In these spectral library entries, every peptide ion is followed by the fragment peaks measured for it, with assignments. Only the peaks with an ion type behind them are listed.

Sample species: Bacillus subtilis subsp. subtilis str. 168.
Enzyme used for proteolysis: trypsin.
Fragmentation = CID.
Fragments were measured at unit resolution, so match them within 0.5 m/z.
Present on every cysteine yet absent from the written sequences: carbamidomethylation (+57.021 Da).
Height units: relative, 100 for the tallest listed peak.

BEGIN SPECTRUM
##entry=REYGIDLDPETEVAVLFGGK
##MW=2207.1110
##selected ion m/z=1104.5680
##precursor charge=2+
408.31 / 4 y4
521.40 / 6 y5
691.58 / 7 y7
717.44 / 5 b6-NH3
734.34 / 30 b6
735.48 / 11 b6 iso1
759.59 / 8 b13++
790.61 / 7 y8
847.57 / 7 b7
945.47 / 7 b8-NH3
962.52 / 100 b8
963.53 / 45 b8 iso1
974.51 / 16 b17++
1020.74 / 13 y10
1246.72 / 61 y12
1247.73 / 56 y12 iso1
1361.78 / 4 y13
1418.89 / 5 b12
1474.88 / 18 y14
1475.84 / 13 y14 iso1
1517.72 / 5 b13
1588.83 / 4 b14
1687.99 / 15 b15
1688.89 / 10 b15 iso1
1801.17 / 11 b16
1802.08 / 5 b16 iso1
END SPECTRUM
Est. probability: 99%

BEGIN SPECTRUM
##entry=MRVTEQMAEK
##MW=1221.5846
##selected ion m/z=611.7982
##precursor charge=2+
258.11 / 12 y2-H2O
271.07 / 12 b2-NH3
347.25 / 12 y3
478.27 / 12 y4
488.27 / 17 b4
599.42 / 11 b5-H2O
602.44 / 100 p-H2O++
745.44 / 30 b6
746.38 / 17 b6 iso1
836.52 / 19 y7
848.46 / 16 a7
876.50 / 56 b7
877.46 / 16 b7 iso1
919.57 / 13 a8
935.46 / 19 y8
947.54 / 63 b8
948.53 / 34 b8 iso1
1076.53 / 87 b9
1077.51 / 37 b9 iso1
END SPECTRUM
Est. probability: 99%

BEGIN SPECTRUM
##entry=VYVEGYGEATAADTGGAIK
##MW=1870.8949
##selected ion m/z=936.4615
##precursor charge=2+
530.38 / 4 b5-H2O
546.32 / 4 y6
548.29 / 6 b5
661.37 / 8 y7
682.39 / 16 y15-H2O++
711.31 / 7 b6
732.39 / 15 y8
785.35 / 21 y9-H2O
803.42 / 100 y9
805.35 / 9 y17++
869.45 / 2 a8
879.31 / 5 b8-H2O
886.39 / 3 y10-H2O
897.47 / 6 b8
904.32 / 14 y10
905.32 / 3 y10 iso1
968.41 / 4 b9
975.49 / 15 y11
1051.42 / 3 b10-H2O
1069.40 / 4 b10
1104.58 / 6 y12
1122.59 / 4 b11-H2O
1140.49 / 4 b11
1161.58 / 17 y13
1211.59 / 3 b12
1324.67 / 6 y14
1381.73 / 11 y15
1725.93 / 3 b18
END SPECTRUM
Est. probability: 90%